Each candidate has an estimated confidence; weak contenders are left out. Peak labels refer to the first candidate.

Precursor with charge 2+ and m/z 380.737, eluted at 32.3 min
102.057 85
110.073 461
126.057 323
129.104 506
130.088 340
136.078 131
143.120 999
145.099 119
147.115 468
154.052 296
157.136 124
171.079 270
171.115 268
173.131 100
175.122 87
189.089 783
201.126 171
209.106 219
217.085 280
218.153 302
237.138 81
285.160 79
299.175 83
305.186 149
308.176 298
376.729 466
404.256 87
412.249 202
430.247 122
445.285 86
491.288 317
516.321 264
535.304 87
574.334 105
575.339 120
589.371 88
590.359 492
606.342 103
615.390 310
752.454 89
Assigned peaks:
m/z 147.115: y1
m/z 218.153: y2
m/z 305.186: y3
m/z 404.256: y4
m/z 491.288: y5
m/z 590.359: y6
m/z 171.115: b2
m/z 129.104: y1-H2O
m/z 130.088: y1-NH3
m/z 201.126: y2-NH3
m/z 143.120: a2
Leading candidate: GIVSVSAK, 99%
Modified residues: none
Chemical formula: C33H61N9O11
Calculated monoisotopic mass: 759.4491 Da
Matched intensity: 41%
Backbone bonds with an ion: 6 of 7
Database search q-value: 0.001
Cleavage: one end was not made by the enzyme
Residues the ladder does not order: G1-I2

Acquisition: Recorded for this sample: material: bacterial cells; medium: meat simulation medium; time: exponential growth phase. Peptides were produced with trypsin as the protease. Acquisition: HCD on Q Exactive HF-X.